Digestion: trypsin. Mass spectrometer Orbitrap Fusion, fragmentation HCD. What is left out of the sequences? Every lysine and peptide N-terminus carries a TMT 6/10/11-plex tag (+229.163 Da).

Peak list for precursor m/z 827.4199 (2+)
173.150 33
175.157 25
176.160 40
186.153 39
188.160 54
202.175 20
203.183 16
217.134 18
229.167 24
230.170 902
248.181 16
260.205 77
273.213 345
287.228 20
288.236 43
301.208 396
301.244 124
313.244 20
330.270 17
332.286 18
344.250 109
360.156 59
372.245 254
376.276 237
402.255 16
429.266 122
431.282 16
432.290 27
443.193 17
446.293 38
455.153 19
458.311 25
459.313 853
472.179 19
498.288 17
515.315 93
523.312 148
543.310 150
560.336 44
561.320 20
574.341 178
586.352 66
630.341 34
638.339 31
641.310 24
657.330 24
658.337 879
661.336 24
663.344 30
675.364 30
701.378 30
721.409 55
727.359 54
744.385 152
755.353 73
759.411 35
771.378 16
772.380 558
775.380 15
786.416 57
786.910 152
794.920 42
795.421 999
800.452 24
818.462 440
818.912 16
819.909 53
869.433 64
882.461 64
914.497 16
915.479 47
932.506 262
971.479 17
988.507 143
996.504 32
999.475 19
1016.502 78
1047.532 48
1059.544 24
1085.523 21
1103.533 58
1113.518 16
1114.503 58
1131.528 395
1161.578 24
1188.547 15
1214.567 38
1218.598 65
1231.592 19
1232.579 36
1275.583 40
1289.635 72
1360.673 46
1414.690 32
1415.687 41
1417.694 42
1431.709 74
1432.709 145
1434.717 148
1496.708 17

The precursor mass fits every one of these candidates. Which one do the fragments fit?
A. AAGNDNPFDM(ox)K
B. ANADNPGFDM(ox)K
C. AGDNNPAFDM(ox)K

Select A (AAGNDNPFDM(ox)K). Matched fragment ions of the b and y series: 14 for A, 7 for B and 7 for C.

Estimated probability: 99%
Marked peaks:
y(1) +K: 376.276
y(2) +M(ox): 523.312
y(3) +D: 638.339
y(5) +PF: 882.461
y(6) +N: 996.504
b(1) +A: 301.208
b(2) +A: 372.245
b(3) +G: 429.266
b(4) +N: 543.310
b(5) +D: 658.337
b(6) +N: 772.380
b(7) +P: 869.433
b(8) +F: 1016.502
b(9) +D: 1131.528
y(2)-CH4SO: 459.313
y(3)-CH4SO: 574.341
y(4)-CH4SO: 721.409
y(5)-CH4SO: 818.462
y(6)-CH4SO: 932.506
y(7)-CH4SO: 1047.532
y(8)-CH4SO: 1161.578
y(9)-CH4SO: 1218.598
y(10)-CH4SO: 1289.635
b(5)-NH3: 641.310
b(6)-NH3: 755.353
b(8)-NH3: 999.475
b(9)-H2O: 1113.518
b(9)-NH3: 1114.503
b(10)-CH4SO: 1214.567
a(1): 273.213
a(2): 344.250
a(4): 515.315
a(5): 630.341
a(6): 744.385
a(8): 988.507
a(9): 1103.533
p-CH4SO++: 795.421
p-NH3++: 818.912
int. PFD: 360.156
intact tag: 230.170